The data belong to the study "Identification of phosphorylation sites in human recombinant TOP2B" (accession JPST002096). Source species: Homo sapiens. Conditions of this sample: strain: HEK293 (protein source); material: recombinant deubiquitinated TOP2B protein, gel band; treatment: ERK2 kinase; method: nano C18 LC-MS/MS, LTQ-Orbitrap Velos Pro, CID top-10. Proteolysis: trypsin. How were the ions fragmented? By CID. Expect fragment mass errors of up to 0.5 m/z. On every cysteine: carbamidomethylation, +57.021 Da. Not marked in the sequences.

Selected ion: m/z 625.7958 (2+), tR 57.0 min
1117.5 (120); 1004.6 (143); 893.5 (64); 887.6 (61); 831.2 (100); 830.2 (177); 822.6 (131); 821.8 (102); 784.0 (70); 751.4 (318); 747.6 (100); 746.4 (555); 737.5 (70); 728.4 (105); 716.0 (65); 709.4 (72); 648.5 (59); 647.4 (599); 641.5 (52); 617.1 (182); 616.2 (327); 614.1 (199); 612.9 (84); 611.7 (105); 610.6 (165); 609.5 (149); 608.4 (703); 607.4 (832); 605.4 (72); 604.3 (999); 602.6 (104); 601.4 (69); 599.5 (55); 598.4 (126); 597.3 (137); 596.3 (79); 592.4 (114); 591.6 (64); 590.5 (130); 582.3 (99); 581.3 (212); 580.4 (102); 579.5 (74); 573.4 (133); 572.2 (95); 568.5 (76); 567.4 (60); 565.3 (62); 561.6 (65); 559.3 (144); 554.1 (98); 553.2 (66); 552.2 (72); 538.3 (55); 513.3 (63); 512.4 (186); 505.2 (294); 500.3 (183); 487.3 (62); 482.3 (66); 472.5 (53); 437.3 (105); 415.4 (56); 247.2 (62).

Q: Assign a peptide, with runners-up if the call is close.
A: EDLAAFVEELD (prob. 99%)

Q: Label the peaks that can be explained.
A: 247.2 [y2] | 482.3 [b5-18] | 487.3 [y4-18] | 500.3 [b5] | 505.2 [y4] | 604.3 [y5] | 605.4 [y5+i] | 647.4 [b6] | 648.5 [b6+i] | 728.4 [b7-18] | 746.4 [b7] | 747.6 [b7+i] | 751.4 [y6] | 822.6 [y7] | 893.5 [y8] | 1004.6 [b9] | 1117.5 [b10]

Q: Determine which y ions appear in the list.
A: y2, y4, y5, y6, y7 and y8.

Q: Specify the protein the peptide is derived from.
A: DNA topoisomerase 2-beta (TOP2B, Q02880), residues 1187 to 1197.